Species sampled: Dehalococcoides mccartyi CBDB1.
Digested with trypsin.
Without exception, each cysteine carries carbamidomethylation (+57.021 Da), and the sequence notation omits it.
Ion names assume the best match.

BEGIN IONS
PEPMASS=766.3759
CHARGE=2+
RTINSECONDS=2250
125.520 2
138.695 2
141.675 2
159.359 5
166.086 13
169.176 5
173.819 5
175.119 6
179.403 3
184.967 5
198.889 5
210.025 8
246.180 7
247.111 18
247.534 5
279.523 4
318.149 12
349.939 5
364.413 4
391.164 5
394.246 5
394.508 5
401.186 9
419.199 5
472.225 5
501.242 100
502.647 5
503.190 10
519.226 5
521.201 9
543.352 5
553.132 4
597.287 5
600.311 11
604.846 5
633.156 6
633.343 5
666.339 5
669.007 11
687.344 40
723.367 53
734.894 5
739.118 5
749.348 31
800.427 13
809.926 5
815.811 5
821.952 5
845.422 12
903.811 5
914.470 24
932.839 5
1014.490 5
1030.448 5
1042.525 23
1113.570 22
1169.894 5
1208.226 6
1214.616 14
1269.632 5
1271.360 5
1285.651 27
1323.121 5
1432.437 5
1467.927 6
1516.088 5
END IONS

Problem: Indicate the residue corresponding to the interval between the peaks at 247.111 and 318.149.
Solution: Gap of 71.038 observed, consistent with residue mass 71.037 for alanine (A).

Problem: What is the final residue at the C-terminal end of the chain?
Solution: Arginine [R].

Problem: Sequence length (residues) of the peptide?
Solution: 14 residues.

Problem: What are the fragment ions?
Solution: 175.119 (y1) | 501.242 (y4) | 600.311 (y5) | 687.344 (y6) | 800.427 (y7) | 914.470 (y8) | 1042.525 (y9) | 1113.570 (y10) | 1214.616 (y11) | 1285.651 (y12) | 247.111 (b2) | 318.149 (b3) | 419.199 (b4) | 845.422 (b8) | 401.186 (b4-H2O) | 472.225 (b5-H2O) | 1014.490 (b10-NH3) | 391.164 (internal-M[Oxidation]ATA)

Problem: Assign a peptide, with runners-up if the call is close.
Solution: {"VM[Oxidation]ATAQNISVPNDR": "fairly high, 90%"}